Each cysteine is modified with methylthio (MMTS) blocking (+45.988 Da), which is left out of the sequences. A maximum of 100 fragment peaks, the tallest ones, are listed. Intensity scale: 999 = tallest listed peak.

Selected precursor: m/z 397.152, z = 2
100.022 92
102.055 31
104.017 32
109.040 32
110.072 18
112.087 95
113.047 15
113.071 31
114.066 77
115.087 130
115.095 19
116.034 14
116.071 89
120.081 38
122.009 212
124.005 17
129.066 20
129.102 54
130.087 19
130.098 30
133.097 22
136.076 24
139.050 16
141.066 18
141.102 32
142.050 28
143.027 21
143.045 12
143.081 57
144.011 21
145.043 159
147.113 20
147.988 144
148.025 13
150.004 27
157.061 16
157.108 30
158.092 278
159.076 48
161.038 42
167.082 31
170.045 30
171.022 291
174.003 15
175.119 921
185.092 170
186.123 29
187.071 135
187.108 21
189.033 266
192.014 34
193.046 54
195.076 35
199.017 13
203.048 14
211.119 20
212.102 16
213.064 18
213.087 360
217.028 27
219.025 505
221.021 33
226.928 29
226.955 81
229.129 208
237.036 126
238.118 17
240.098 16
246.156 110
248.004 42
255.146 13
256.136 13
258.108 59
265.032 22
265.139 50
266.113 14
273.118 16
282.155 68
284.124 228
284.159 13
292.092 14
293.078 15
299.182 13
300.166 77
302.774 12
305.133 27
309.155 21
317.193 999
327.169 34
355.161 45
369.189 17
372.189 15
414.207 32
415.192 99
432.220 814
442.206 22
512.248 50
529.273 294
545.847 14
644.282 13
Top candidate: CDPDAAR
Est. probability: 0.90
Modifications: only the fixed ones | Explained intensity: 64% | Bonds covered: 5 of 6 | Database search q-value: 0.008 | Protein match: Inorganic pyrophosphatase (PPA1, Q15181) | Residues: 254-260 | Protein's organism: Homo sapiens | Residues the ladder does not order: C1-D2
What each peak is: y3 at 317.19 | y1 at 175.12 | y4 at 432.22 | internal DP at 213.09 | y5 at 529.27 | y1-NH3 at 158.09 | internal PDA at 284.12 | a1 at 122.01 | y2-NH3 at 229.13 | internal DP-CO at 185.09 | internal DA at 187.07 | internal AA-CO at 115.09 | a2 at 237.04 | y2 at 246.16 | y4-NH3 at 415.19 | R-NH3 immonium at 112.09 | y3-NH3 at 300.17 | internal DAA at 258.11 | internal AA at 143.08 | y5-NH3 at 512.25 | y5^2 at 265.14 | internal DA-CO at 159.08 | internal PDAA at 355.16 | y4-H2O at 414.21 | y1-H2O at 157.11 | b2 at 265.03 | y3-H2O at 299.18 | y5-H2O^2 at 256.14

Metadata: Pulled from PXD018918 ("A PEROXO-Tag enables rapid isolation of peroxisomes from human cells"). Species sampled: Homo sapiens. Experimental condition: strain: HEK293T; material: whole-cell lysate; extract: none (whole-cell digest); pool: Control-PEROXO and HA-PEROXO cells combined, high pH fractionated. Protease for the digest: trypsin. Data were collected on Q Exactive HF-X.